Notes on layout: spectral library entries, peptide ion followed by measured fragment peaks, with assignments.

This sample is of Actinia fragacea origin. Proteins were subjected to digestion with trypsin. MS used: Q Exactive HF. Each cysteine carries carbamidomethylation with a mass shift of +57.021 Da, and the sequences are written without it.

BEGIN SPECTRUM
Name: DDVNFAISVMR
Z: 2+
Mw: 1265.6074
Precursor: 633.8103
MZ | Intensity | ion
:--- | :--- | :---
120.08 | 76 | immonium F
129.10 | 49 | 
136.08 | 56 | 
144.53 | 16 | 
147.11 | 29 | 
157.13 | 59 | 
173.13 | 58 | 
175.12 | 33 | y_1
183.11 | 15 | 
185.05 | 16 | 
185.13 | 20 | 
187.11 | 20 | 
201.12 | 45 | 
209.86 | 100 | 
231.06 | 40 | b_2
232.14 | 20 | 
234.12 | 47 | 
262.12 | 25 | 
300.15 | 57 | 
330.13 | 24 | b_3
333.15 | 18 | int(NFA)
369.28 | 15 | 
388.20 | 17 | y_3-NH3
439.22 | 18 | 
440.35 | 16 | 
492.26 | 50 | y_4
530.31 | 18 | 
567.77 | 15 | 
605.34 | 48 | y_5
676.38 | 93 | y_6
734.41 | 39 | 
823.45 | 54 | y_7
835.46 | 61 | 
891.43 | 22 | 
937.49 | 79 | y_8
960.38 | 16 | 
966.50 | 20 | 
967.61 | 15 | 
1072.63 | 16 | 
1081.53 | 44 | 
END SPECTRUM
Conf.: 99%

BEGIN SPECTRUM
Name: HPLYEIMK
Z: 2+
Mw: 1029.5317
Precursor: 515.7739
MZ | Intensity | ion
:--- | :--- | :---
104.05 | 18 | immonium M
110.07 | 94 | immonium H
116.02 | 27 | 
129.10 | 50 | y_1-H2O
130.09 | 40 | y_1-NH3
136.08 | 100 | immonium Y
147.11 | 70 | y_1
161.04 | 65 | 
169.10 | 22 | 
173.13 | 13 | 
175.12 | 15 | 
183.15 | 15 | 
185.09 | 13 | 
197.09 | 25 | 
200.14 | 14 | 
214.12 | 37 | 
231.02 | 22 | 
235.12 | 22 | b_2
246.18 | 21 | 
259.02 | 39 | 
276.05 | 67 | 
278.15 | 14 | y_2
300.08 | 12 | 
304.04 | 46 | 
333.21 | 16 | 
341.18 | 22 | 
377.22 | 15 | 
408.73 | 40 | 
440.25 | 19 | 
448.24 | 26 | 
449.23 | 13 | 
503.25 | 18 | y_4-NH3
563.26 | 52 | 
571.29 | 15 | 
632.38 | 18 | 
683.34 | 14 | y_5
719.41 | 33 | 
726.33 | 60 | 
816.46 | 41 | 
893.48 | 25 | y_7
END SPECTRUM
Conf.: 99%

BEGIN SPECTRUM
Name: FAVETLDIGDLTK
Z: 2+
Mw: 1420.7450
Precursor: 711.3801
MZ | Intensity | ion
:--- | :--- | :---
101.07 | 19 | 
102.06 | 16 | immonium E
104.05 | 24 | 
110.07 | 25 | 
120.08 | 100 | immonium F
129.10 | 47 | y_1-H2O
130.09 | 28 | y_1-NH3
133.04 | 38 | 
136.08 | 27 | 
147.11 | 30 | y_1
156.08 | 42 | 
159.09 | 35 | 
175.12 | 13 | 
183.15 | 17 | 
191.12 | 19 | a_2
201.12 | 18 | 
209.84 | 52 | 
215.08 | 29 | 
219.11 | 52 | b_2
226.12 | 13 | 
229.12 | 13 | 
286.14 | 13 | int(DIG)
307.14 | 39 | 
329.12 | 16 | 
357.12 | 17 | 
398.24 | 15 | 
426.14 | 18 | 
444.15 | 15 | 
646.22 | 13 | 
646.37 | 16 | y_6
698.33 | 13 | 
702.27 | 13 | 
743.73 | 13 | 
761.40 | 17 | y_7
830.34 | 17 | 
975.53 | 28 | y_9
977.41 | 24 | 
984.38 | 15 | 
1086.43 | 32 | 
1104.58 | 20 | y_10
END SPECTRUM
Conf.: 99%

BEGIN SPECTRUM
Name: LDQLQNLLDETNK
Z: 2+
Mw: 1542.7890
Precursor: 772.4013
MZ | Intensity | ion
:--- | :--- | :---
101.07 | 77 | immonium Q
123.69 | 16 | 
129.10 | 70 | y_1-H2O
130.09 | 24 | y_1-NH3
133.06 | 17 | 
147.11 | 27 | y_1
183.11 | 22 | 
201.12 | 67 | a_2
205.81 | 15 | 
214.15 | 24 | int(QL-CO)
229.12 | 83 | b_2
234.43 | 19 | 
242.15 | 19 | int(QL)
244.09 | 33 | int(DQ)
294.18 | 20 | 
316.27 | 16 | 
356.19 | 16 | int(LQN)
357.17 | 100 | b_3
362.20 | 30 | y_3
422.15 | 21 | 
473.24 | 19 | y_4-H2O
478.16 | 17 | 
491.24 | 28 | y_4
537.94 | 18 | 
606.27 | 53 | y_5
649.33 | 22 | y_11-H2O++
698.28 | 18 | 
719.35 | 68 | y_6
832.44 | 23 | y_7
893.48 | 23 | 
946.48 | 91 | y_8
1056.52 | 21 | y_9-H2O
1057.51 | 64 | y_9-NH3
1074.53 | 47 | y_9
1142.52 | 22 | 
1185.57 | 20 | 
1187.61 | 73 | y_10
1371.36 | 18 | 
END SPECTRUM
Conf.: 99%